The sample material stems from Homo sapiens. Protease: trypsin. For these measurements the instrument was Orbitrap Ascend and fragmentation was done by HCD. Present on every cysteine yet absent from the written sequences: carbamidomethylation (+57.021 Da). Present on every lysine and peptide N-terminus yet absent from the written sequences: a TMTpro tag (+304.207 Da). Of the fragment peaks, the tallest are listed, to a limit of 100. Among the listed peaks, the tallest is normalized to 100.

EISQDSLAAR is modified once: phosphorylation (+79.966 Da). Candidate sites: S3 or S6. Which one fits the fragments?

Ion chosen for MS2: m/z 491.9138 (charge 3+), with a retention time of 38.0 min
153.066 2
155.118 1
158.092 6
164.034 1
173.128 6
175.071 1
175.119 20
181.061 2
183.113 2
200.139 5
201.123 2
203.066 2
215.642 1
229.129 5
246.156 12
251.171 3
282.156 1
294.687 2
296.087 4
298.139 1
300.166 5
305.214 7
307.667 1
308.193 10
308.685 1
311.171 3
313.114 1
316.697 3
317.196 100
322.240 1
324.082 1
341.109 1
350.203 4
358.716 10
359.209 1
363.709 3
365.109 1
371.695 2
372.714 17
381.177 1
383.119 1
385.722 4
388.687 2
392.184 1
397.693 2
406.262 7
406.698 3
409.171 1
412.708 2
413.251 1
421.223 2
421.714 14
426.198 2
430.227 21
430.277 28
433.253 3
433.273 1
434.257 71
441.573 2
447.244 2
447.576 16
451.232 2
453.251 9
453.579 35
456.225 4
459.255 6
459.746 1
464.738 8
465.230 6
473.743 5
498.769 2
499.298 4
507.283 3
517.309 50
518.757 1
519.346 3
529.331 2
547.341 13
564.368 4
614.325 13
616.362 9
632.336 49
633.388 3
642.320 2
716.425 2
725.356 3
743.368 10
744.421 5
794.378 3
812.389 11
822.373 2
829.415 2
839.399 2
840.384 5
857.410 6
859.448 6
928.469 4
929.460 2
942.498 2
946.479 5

The signal assigned to y(5)+ at 517.309 and y(6)+ at 632.336 is compatible with S3 and not with S6. S3 is the modified position, so the peptide reads EIS[Phospho]QDSLAAR.

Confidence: secure, 99%
Annotated peaks: 158.092 (y(1)-NH3+), 173.128 (int(SL-CO)), 175.071 (int(DS-CO)), 175.119 (y(1)+), 183.113 (int(SL-H2O)), 201.123 (int(SL)), 203.066 (int(DS)), 215.642 (y(4)++), 229.129 (y(2)-NH3+), 246.156 (y(2)+), 300.166 (y(3)-NH3+), 305.214 (tag ion), 307.667 (y(6)-H2O++), 317.196 (y(3)+), 371.695 (y(7)-H2O++), 406.262 (a(1)+), 413.251 (y(4)-NH3+), 430.277 (y(4)+), 434.257 (b(1)+), 459.255 (prec-H3PO4+++), 499.298 (y(5)-H2O+), 517.309 (y(5)+), 519.346 (a(2)+), 529.331 (b(2)-H2O+), 547.341 (b(2)+), 614.325 (y(6)-H2O+), 616.362 (b(3)-H3PO4+), 632.336 (y(6)+), 743.368 (y(7)-NH3+), 744.421 (b(4)-H3PO4+), 829.415 (y(8)-H3PO4+), 859.448 (b(5)-H3PO4+), 942.498 (y(9)-H3PO4+), 946.479 (b(6)-H3PO4+)